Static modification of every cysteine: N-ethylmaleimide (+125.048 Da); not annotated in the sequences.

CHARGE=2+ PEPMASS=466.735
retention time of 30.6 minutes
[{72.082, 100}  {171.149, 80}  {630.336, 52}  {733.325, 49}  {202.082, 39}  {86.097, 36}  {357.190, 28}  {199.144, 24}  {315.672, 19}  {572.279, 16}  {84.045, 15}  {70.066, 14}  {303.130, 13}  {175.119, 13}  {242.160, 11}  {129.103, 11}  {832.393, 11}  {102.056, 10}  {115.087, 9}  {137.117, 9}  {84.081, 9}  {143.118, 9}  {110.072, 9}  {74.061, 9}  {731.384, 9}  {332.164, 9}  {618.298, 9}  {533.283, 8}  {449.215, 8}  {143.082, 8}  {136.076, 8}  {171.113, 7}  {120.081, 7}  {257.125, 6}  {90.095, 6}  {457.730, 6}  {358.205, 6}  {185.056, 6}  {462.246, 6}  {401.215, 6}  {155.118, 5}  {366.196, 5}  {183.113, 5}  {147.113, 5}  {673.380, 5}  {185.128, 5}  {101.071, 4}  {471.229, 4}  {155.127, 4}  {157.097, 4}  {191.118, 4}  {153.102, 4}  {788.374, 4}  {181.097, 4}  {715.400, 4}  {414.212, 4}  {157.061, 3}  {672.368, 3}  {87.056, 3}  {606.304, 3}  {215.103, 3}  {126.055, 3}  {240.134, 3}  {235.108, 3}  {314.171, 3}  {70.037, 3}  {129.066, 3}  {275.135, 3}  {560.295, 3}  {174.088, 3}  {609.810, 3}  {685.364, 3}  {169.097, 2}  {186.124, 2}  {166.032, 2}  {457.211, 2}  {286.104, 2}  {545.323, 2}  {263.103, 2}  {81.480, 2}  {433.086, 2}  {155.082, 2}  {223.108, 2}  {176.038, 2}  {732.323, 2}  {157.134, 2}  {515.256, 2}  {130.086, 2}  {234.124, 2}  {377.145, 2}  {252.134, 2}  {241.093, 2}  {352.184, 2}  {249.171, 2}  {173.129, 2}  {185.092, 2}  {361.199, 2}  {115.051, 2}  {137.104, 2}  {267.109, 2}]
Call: SNTPATWR - confident, 99%
Modified residues: none; Formula: C40H61N13O13; Calculated mass: 931.4512 Da; Backbone bonds with an ion: 6 of 7; From protein: LD47413p (CG6316, Q8SZY9); Species: Drosophila melanogaster
Annotation: 630.336 is y5 | 202.082 is b2 | 357.190 is y6-H2O++ | 315.672 is y5++ | 70.066 is imm. P | 303.130 is b3 | 175.119 is y1 | 74.061 is imm. T | 731.384 is y6 | 533.283 is y4 | 457.730 is prec-H2O++ | 185.056 is b2-NH3 | 462.246 is y3 | 366.196 is y6++ | 414.212 is y7-H2O++ | 87.056 is imm. N | 275.135 is a3 | 174.088 is a2 | 286.104 is b3-NH3 | 361.199 is y2

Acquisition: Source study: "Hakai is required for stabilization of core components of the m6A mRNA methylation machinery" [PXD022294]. The sample was sourced from Drosophila melanogaster. Experimental condition: strain: S2R+; material: cells; silac mix: Hakai knockdown (heavy) vs lacZ control knockdown (light), forward. The proteins were cleaved with trypsin. Instrument used: Q Exactive Plus. Fragmentation used: HCD.